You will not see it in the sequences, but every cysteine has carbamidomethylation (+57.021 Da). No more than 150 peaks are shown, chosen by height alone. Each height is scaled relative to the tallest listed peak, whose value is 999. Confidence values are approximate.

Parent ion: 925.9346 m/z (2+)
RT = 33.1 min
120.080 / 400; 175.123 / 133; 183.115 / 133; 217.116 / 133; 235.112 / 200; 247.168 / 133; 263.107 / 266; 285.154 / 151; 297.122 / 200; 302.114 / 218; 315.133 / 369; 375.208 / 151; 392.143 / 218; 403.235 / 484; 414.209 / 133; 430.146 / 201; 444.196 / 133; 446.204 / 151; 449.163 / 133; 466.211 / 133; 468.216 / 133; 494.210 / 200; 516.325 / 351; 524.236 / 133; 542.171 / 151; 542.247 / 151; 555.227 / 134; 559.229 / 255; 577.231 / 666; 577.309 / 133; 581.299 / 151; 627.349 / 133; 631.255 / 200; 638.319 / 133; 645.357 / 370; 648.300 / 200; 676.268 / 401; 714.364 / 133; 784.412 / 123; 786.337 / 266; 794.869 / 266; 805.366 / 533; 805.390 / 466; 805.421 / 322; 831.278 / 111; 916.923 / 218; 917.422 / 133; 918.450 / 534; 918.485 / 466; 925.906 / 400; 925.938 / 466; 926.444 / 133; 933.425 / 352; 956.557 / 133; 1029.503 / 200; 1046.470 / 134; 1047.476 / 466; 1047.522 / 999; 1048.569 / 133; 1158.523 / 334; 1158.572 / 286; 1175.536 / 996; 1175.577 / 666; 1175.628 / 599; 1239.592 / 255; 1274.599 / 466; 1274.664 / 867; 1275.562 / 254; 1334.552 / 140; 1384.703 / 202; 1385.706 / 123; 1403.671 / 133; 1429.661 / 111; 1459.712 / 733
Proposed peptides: {"FDEGQVQELCEIIDR": "very high, 99%"}
Formula: C78H123N21O29S
Calculated mass: 1849.8516 Da
Matched intensity: 50%
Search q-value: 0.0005
Measured neutral mass: 1849.855 Da
Fragment matches:
ion	m/z
y1	175.123
y3	403.235
y4	516.325
y5	645.357
y6	805.390
y7	918.485
y8	1047.522
y9	1175.577
y10	1274.664
y12	1459.712
b2	263.107
b3	392.143
b4	449.163
b5	577.231
b9	1046.470
y5-H2O	627.349
y8-H2O	1029.503
y9-NH3	1158.523
y11-H2O	1384.703
b7-H2O	786.337
a2	235.112
prec-H2O^2	916.923
prec^2	925.938
int. GQV	285.154
int. EGQ-H2O	297.122
int. EGQ	315.133
Imm-F	120.080
prec-H2O^2 13C	917.422
prec^2 13C	926.444
y11-H2O 13C	1385.706

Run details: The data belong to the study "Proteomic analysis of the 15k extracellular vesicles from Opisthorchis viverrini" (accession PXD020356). Taxon: Opisthorchis viverrini. The sample: material: extracellular vesicles pelleting at 15,000 g (microvesicles); extract: EV cargo (luminal) proteins. Digested with trypsin. For these measurements the instrument was TripleTOF 6600.